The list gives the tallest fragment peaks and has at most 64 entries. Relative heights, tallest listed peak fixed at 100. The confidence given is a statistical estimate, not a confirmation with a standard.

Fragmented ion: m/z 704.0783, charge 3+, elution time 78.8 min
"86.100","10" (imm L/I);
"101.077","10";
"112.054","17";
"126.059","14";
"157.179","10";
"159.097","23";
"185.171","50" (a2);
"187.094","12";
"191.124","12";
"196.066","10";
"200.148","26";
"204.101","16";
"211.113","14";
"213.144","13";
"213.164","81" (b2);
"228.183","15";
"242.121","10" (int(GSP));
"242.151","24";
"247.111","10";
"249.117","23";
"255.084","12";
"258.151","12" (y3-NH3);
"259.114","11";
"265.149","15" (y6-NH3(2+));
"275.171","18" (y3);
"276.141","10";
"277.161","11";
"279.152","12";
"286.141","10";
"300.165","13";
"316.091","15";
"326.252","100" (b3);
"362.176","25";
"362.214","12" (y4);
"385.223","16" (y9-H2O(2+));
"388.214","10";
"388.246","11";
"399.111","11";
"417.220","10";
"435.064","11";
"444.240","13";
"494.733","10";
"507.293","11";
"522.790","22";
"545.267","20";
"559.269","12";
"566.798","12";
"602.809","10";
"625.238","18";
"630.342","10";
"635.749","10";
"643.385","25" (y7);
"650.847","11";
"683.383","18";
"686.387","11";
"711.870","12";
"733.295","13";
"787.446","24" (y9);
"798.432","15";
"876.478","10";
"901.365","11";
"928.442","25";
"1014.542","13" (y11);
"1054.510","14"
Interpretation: VLLLSDNNKVNIGSPALSGAK
Est. probability: 90%
PTMs: none
Calculated mass: 2109.1794 Da
Error: +16.0 ppm
Intensity explained: 35%
Bonds covered: 7 of 20
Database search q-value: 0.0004
Neutral mass: 2109.213 Da

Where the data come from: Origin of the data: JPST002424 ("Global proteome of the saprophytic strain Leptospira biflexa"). The study catalogues the global proteome of the saprophytic spirochete Leptospira biflexa serovar Patoc strain Patoc 1 (Paris). It compares the proteome with that of pathogenic Leptospira interrogans by orthology analysis. The runs are gel sections of SDS-PAGE lanes of L. biflexa protein samples. Conditions of this sample: organism: Leptospira biflexa; strain: serovar Patoc strain Patoc 1 (Paris); fraction: gel section 9. The proteins were cleaved with trypsin. What were the spectra measured on? Q Exactive.